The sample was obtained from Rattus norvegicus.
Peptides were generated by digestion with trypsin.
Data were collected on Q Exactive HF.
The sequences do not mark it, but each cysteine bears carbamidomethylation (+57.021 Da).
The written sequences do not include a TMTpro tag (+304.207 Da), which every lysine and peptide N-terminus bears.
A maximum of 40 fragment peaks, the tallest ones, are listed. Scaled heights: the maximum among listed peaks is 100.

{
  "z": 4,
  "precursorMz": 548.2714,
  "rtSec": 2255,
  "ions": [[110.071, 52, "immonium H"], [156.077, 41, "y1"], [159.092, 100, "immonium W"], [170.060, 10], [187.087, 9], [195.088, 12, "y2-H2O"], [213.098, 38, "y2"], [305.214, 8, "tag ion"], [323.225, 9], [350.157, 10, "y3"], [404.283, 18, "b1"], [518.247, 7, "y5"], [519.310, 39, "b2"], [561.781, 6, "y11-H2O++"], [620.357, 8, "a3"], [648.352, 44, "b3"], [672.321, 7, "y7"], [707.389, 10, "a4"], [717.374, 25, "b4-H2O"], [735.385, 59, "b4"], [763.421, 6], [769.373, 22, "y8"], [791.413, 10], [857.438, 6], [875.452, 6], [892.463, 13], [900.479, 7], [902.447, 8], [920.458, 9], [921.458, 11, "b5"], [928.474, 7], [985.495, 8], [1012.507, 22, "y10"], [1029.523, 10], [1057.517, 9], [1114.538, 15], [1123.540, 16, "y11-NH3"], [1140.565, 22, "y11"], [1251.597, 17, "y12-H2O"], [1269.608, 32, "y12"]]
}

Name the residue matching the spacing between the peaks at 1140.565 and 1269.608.
Taking the difference yields 129.043, in agreement with glutamate (E), residue mass 129.043.

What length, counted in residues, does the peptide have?
It contains 17 residues.

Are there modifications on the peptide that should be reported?
No modification to report.

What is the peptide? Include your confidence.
{"VDESWEQSRPPGPAHGH": 0.99}

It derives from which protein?
RIMS-binding protein 2 (Rimbp2, Q9JIR1), residues 614 to 630.